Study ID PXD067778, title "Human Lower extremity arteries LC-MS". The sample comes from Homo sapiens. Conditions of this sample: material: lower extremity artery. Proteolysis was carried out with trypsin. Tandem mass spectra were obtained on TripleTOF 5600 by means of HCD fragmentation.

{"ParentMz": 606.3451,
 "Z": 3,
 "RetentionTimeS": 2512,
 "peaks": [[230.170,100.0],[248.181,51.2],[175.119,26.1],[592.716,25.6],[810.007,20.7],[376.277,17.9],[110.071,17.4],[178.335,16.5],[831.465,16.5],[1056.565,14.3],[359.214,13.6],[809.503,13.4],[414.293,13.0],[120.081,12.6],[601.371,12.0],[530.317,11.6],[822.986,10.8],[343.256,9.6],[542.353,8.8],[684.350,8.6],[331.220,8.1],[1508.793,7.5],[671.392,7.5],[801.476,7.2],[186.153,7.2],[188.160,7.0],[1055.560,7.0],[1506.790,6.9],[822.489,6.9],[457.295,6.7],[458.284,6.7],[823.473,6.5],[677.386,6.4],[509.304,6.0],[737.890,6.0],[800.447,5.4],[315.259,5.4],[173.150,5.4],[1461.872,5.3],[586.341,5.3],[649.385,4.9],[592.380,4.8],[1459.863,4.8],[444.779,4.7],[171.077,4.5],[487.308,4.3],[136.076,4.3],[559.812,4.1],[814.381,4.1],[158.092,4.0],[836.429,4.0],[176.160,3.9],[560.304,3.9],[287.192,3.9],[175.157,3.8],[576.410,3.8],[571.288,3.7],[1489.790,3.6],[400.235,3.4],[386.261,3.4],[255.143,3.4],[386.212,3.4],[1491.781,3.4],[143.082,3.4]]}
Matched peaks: y1+ +R (175.119); y5++ (444.779); y6++ +E (509.304); y10++ (737.890); b1+ +[TMT6plex]-L (343.256); b2+ +A (414.293); b3+ +Q (542.353); b4+ +E (671.392); b5+ +E (800.447); y1-NH3+ (158.092); a1+ (315.259); intact tag (230.170)
Leading candidate: [TMT6plex]-LAQEEENEK[TMT6plex]LR
Confidence in the match: 0.90
PTMs: a TMT 6/10/11-plex tag on the N-terminus and a TMT 6/10/11-plex tag on K9; Formula: C72[13C]8H135N19[15N]2O26; Precursor mass error: +2.1 ppm; Matched intensity: 30%; Protein: Ankyrin repeat domain-containing protein 2 (ANKRD2, Q9GZV1); Position in protein: 49-59; Species: Homo sapiens; Order not shown by the fragments: N7-L10